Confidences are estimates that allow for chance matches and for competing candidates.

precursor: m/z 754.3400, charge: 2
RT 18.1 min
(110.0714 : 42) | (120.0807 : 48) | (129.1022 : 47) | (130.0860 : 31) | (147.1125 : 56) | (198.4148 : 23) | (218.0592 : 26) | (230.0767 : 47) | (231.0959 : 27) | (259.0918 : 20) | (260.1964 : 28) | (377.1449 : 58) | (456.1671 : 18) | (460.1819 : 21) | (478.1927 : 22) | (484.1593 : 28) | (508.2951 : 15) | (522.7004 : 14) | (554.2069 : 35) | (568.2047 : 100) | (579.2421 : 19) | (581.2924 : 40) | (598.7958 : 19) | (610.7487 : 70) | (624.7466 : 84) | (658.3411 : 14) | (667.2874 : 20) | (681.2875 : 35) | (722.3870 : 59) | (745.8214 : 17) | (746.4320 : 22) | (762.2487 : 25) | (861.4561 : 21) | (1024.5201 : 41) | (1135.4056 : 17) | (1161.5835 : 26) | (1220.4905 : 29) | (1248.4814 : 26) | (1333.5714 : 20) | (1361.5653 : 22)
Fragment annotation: 147.1125 is y1, 260.1964 is y2, 746.4320 is y6, 861.4561 is y7, 1024.5201 is y8, 1161.5835 is y9, 581.2924 is y9++, 218.0592 is b2, 484.1593 is b4, 762.2487 is b6, 1135.4056 is b9, 568.2047 is b9++, 1248.4814 is b10, 624.7466 is b10++, 1361.5653 is b11, 681.2875 is b11++, 129.1022 is y1-H2O, 130.0860 is y1-NH3, 456.1671 is a4, 1220.4905 is a10, 1333.5714 is a11, 745.8214 is precursor-NH3++, 110.0714 is imm(H)
Interpretation: GC[+57.0215]EHYDRGC[+57.0215]LLK
Probability: 0.99
Modified residues: carbamidomethylation on C2 and carbamidomethylation on C9
Backbone bonds with an ion: 8 of 11
Protein's organism: Homo sapiens

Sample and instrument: Sample species: Homo sapiens. Conditions of this sample: strain: HEK293; material: cells; extract: total proteome; method: SILAC labelling; fraction: 04. Proteolysis was carried out with trypsin. Fragmentation | HCD.